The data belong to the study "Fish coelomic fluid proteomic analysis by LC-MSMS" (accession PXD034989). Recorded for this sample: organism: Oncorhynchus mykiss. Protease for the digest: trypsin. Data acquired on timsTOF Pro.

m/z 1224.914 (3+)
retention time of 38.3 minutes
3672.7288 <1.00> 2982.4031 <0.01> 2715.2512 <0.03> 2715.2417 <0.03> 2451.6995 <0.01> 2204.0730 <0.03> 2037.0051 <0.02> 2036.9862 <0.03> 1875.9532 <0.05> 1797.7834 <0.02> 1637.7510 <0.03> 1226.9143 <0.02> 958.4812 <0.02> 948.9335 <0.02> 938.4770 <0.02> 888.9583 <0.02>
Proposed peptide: DISEVFPGIPDHLDAAVVC[Carbamidomethyl]PAPDC[Carbamidomethyl]EEDAVIFFK (confidence 0.60)
What each peak is:
3672.7288 <1.00>(precursor) 2982.4031 <0.01>(y27) 2715.2512 <0.03>(?) 2715.2417 <0.03>(y24) 2451.6995 <0.01>(?) 2204.0730 <0.03>(b21) 2037.0051 <0.02>(?) 2036.9862 <0.03>(?) 1875.9532 <0.05>(b18) 1797.7834 <0.02>(y15) 1637.7510 <0.03>(y14) 1226.9143 <0.02>(?) 958.4812 <0.02>(b9) 948.9335 <0.02>(y16^2) 938.4770 <0.02>(b18^2) 888.9583 <0.02>(?)